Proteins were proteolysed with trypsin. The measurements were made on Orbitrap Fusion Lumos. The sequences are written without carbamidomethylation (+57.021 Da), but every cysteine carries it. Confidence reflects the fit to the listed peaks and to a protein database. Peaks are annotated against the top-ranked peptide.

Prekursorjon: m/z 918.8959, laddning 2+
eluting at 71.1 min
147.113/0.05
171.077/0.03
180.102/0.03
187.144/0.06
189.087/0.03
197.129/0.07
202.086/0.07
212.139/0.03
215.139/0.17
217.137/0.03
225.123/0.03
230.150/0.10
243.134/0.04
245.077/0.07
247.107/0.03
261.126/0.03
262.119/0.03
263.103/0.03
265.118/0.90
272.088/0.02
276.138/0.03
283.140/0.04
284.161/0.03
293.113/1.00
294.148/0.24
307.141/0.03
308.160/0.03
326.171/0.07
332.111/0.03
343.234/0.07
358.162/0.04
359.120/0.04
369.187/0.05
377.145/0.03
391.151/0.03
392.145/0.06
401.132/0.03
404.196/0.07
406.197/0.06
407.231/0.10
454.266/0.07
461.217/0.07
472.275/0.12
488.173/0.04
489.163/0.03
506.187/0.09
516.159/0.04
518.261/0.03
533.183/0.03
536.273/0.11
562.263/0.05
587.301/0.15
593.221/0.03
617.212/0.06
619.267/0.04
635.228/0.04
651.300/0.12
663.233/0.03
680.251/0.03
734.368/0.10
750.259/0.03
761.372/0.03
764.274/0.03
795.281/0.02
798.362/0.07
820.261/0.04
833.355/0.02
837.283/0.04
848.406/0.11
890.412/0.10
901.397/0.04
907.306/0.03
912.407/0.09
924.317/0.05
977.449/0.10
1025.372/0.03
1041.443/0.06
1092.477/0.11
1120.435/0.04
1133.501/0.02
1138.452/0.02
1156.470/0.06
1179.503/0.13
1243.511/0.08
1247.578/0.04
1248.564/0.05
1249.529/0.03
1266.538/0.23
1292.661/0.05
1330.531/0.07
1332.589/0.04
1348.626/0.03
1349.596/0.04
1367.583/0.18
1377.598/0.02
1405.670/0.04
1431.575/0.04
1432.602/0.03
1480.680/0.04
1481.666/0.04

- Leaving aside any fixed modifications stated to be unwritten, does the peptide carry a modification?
  Yes: oxidation on M14.

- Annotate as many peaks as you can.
  147.113,y(1) +K
294.148,y(2) +M[Oxidation]
407.231,y(3) +I
536.273,y(4) +E
651.300,y(5) +D
798.362,y(6) +F
912.407,y(7) +N
1041.443,y(8) +E
1156.470,y(9) +D
1243.511,y(10) +S
1330.531,y(11) +S
1431.575,y(12) +T
293.113,b(2) +YE
406.197,b(3) +L
230.150,y(2)-CH4SO
276.138,y(2)-H2O
343.234,y(3)-CH4SO
472.275,y(4)-CH4SO
518.261,y(4)-H2O
587.301,y(5)-CH4SO
734.368,y(6)-CH4SO
848.406,y(7)-CH4SO
977.449,y(8)-CH4SO
1092.477,y(9)-CH4SO
1138.452,y(9)-H2O
1266.538,y(11)-CH4SO
1367.583,y(12)-CH4SO
1480.680,y(13)-CH4SO
265.118,a(2)
171.077,int. TS-H2O
187.144,int. LT-CO
189.087,int. TS
197.129,int. LT-H2O
215.139,int. LT
225.123,int. EL-H2O
243.134,int. EL
245.077,int. DE
261.126,int. IM[Oxidation]
262.119,int. NF
263.103,int. FD
358.162,int. DEI
359.120,int. DEN
377.145,int. NFD
392.145,int. FDE
506.187,int. DENF

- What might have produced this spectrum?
  #1 YELTSSDENFDEIM[Oxidation]K: 99%